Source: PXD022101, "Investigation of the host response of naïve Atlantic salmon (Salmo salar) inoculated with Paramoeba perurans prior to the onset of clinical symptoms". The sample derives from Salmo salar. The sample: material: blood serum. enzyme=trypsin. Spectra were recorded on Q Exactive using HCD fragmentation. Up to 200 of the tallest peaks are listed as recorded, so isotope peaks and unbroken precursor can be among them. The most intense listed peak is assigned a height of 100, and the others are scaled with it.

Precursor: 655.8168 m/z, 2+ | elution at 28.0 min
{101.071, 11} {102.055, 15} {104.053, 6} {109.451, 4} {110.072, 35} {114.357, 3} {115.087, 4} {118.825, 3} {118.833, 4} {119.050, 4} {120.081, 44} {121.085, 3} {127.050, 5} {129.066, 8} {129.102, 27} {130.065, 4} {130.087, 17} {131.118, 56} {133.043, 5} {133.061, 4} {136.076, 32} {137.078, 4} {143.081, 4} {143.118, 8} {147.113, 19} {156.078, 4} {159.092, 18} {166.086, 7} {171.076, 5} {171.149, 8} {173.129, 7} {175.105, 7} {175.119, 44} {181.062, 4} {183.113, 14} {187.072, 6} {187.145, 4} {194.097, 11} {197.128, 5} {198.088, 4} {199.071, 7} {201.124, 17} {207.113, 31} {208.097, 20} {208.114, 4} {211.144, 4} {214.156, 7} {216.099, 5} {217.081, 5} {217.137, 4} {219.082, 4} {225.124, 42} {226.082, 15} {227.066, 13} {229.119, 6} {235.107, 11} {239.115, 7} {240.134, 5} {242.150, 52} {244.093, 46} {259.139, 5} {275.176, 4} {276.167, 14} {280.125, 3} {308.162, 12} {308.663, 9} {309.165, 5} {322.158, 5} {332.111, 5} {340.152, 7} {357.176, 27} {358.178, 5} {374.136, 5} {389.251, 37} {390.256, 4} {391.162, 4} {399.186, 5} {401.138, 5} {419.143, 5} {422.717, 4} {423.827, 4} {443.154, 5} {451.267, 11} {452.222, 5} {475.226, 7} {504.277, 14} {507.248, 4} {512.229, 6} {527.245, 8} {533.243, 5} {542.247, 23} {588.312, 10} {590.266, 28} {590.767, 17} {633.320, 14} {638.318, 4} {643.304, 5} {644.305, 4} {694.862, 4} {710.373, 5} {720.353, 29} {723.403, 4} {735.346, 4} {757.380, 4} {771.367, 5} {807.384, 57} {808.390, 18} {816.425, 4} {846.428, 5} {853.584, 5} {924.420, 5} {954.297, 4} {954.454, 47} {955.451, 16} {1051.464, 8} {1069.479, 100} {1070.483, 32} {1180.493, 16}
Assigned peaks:
| m/z | ion |
|---|---|
| 175.119 | y1 |
| 276.167 | y2 |
| 389.251 | y3 |
| 504.277 | y4 |
| 633.320 | y5 |
| 720.353 | y6 |
| 807.384 | y7 |
| 954.454 | y8 |
| 1069.479 | y9 |
| 242.150 | b2 |
| 357.176 | b3 |
| 259.139 | y2-NH3 |
| 308.162 | y5-H2O++ |
| 1051.464 | y9-H2O |
| 590.266 | y10-H2O++ |
| 225.124 | b2-NH3 |
| 340.152 | b3-NH3 |
| 214.156 | a2 |
| 199.071 | internal-SE-H2O |
| 201.124 | internal-DL-CO |
| 207.113 | internal-FS-CO |
| 216.099 | internal-QD-CO |
| 217.081 | internal-SE |
| 229.119 | internal-DL |
| 235.107 | internal-FS |
| 244.093 | internal-QD |
| 332.111 | internal-SED |
| 391.162 | internal-QDF |
| 419.143 | internal-SSED |
| 101.071 | immonium Q |
| 102.055 | immonium E |
| 120.081 | immonium F |
| 121.085 | immonium F isotope |
| 208.114 | internal-FS-CO isotope |
| 308.663 | y5-H2O++ isotope |
| 309.165 | y5-H2O++ 2nd isotope |
| 358.178 | b3 isotope |
| 390.256 | y3 isotope |
| 590.767 | y10-H2O++ isotope |
| 808.390 | y7 isotope |
| 955.451 | y8 isotope |
| 1070.483 | y9 isotope |
Likeliest peptide: IQDFSSEDLTR
Confidence: firm, 99%
Not ruled out: -
Modified residues: none | Elemental formula: C55H87N15O22 | Intensity explained: 58% | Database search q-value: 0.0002 | Source protein: Interleukin 1 receptor accessory protein (il-1racp, Q70YG5) | Organism: Salmo salar | Neutral mass: 1309.619 Da